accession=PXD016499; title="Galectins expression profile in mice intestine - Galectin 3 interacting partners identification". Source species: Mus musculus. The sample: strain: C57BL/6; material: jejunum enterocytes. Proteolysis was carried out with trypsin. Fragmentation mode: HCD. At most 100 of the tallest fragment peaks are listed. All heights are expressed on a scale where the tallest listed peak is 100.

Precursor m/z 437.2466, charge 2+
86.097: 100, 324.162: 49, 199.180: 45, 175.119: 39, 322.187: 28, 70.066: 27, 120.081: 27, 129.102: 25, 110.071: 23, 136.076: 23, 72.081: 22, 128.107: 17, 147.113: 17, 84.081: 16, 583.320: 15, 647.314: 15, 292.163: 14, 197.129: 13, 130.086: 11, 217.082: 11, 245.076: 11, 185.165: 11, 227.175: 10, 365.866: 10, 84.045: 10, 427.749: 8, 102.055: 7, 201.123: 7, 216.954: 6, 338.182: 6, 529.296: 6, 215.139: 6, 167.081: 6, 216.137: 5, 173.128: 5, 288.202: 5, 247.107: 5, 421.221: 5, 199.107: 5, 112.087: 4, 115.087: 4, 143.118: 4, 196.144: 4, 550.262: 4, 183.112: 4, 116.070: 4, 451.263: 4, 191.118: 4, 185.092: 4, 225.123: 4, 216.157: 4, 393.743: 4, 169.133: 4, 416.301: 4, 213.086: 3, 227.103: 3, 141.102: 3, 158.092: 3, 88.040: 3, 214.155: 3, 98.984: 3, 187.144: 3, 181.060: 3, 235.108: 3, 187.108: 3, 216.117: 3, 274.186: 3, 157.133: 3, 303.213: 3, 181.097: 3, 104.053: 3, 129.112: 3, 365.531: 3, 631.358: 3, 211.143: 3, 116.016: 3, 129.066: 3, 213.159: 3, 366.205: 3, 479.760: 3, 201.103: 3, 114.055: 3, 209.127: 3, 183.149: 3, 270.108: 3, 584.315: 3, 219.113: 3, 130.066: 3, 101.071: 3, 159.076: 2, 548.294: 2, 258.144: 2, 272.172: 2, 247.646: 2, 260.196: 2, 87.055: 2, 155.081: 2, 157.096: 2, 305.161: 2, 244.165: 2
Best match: LLPEM[+15.9949]VR
Probability correct: 95%
Share of listed intensity explained: 44%; Backbone bonds with an ion: 5 of 6; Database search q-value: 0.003; Protein: GDP-fucose protein O-fucosyltransferase 2 (Pofut2, Q8VHI3)
Fragment matches: y1 +R at 175.12; y2 +V at 274.19; y3 +M[+15.9949] at 421.22; y4 +E at 550.26; y5 +P at 647.31; y5(2+) at 324.16; b2 +LL at 227.18; y1-NH3 at 158.09; y5-CH4SO at 583.32; y5-CH4SO(2+) at 292.16; a2 at 199.18; immonium P at 70.07; immonium V at 72.08; immonium E-H2O at 84.05; immonium L/I at 86.10; immonium E at 102.06; immonium M at 104.05; immonium R-NH3 at 112.09; immonium R at 129.11